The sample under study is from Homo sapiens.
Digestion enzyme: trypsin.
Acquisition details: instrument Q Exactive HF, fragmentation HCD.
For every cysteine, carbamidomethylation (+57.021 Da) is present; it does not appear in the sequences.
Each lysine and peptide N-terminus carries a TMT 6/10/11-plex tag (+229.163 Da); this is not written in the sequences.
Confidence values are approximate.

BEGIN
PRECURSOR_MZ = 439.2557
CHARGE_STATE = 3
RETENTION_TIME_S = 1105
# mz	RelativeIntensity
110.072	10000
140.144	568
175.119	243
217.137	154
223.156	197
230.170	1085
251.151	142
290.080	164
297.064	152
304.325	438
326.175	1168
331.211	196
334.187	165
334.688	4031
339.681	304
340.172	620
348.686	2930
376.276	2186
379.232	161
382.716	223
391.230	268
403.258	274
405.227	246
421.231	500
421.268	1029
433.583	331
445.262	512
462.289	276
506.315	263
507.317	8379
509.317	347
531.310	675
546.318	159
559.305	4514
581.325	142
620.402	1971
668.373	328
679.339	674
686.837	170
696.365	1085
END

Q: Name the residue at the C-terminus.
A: Lysine [K].

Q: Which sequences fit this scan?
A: {"TNNHIMK": 0.98}

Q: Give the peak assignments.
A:
Imm-H	110.072
y2	507.317
b3	559.305
b4++	348.686
y1	376.276
y3	620.402
b4	696.365
tag ion	230.170
a3	531.310
b4-NH3	679.339
b4-NH3++	340.172
b2	445.262
precursor-NH3+++	433.583
a4	668.373
b4-H2O++	339.681
b5++	405.227
int HI-CO	223.156
y4++	379.232
int HI	251.151

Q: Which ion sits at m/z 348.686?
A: The signal at m/z 348.686 corresponds to b4++, namely the first 4 residues (TNNH), charge 2+.

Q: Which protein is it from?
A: Heparin cofactor 2 (SERPIND1, P05546), residues 262 to 268.